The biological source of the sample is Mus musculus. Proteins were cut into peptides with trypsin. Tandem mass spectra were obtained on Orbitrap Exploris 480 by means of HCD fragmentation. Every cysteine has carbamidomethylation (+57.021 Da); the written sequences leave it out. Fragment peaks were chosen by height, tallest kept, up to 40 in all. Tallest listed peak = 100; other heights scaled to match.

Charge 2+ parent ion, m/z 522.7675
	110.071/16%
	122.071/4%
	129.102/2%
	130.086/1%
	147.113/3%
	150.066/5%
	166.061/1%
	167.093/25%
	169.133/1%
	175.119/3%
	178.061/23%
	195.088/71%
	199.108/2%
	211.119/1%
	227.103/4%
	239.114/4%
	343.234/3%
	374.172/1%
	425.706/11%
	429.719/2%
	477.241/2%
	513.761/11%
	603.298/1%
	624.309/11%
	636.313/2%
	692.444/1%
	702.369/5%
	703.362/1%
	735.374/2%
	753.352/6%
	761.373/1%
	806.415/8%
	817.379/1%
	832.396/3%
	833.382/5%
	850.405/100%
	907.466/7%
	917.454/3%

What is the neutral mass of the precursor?
1043.520 Da, where the mass equals 2 times (m/z − 1.00728).

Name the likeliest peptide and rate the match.
1. HTAVICTSR, probability 0.99

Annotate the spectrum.
110.071 → immonium H
175.119 → y1
211.119 → a2
239.114 → b2
513.761 → p-H2O++
636.313 → y5
735.374 → y6
806.415 → y7
907.466 → y8
Further peaks fit a co-eluting peptide: GHPEFSTNR (2+, m/z 522.75): b2 195.088, y4 477.241, y5 624.309, y6 753.352, y7 850.405